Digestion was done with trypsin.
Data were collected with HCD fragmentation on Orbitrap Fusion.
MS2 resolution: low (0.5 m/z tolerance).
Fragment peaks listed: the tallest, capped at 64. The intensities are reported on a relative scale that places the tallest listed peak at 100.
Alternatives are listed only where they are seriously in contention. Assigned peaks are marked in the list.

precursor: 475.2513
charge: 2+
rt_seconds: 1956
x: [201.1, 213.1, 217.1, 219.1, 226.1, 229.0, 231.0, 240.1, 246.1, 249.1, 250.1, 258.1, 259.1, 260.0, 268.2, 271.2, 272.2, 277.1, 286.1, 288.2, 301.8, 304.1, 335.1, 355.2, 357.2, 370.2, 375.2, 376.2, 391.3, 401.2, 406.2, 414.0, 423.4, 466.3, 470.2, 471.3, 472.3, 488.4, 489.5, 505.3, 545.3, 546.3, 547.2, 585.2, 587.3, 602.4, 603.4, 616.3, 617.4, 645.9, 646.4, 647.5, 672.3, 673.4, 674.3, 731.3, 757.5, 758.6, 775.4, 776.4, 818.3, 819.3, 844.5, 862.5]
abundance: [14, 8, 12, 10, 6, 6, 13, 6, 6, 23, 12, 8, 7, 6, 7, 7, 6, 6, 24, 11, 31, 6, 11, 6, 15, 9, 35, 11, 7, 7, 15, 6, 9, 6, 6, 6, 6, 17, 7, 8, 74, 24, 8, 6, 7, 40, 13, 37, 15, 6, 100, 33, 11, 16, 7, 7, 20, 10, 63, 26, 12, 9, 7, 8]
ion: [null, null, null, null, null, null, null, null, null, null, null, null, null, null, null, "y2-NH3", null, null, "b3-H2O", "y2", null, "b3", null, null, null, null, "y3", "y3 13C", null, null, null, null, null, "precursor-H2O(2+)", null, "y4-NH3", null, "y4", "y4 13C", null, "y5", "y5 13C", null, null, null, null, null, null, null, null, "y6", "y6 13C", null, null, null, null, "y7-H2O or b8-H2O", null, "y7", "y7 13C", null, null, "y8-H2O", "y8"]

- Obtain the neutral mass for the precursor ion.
  (m/z − 1.00728) × 2 = 948.488 Da.

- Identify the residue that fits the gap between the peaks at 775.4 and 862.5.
  The interval measures 87.1 and matches serine (S), residue mass 87.0.

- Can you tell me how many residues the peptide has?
  9 residues.

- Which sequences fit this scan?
  SSETGLSIR
Match probability: 99%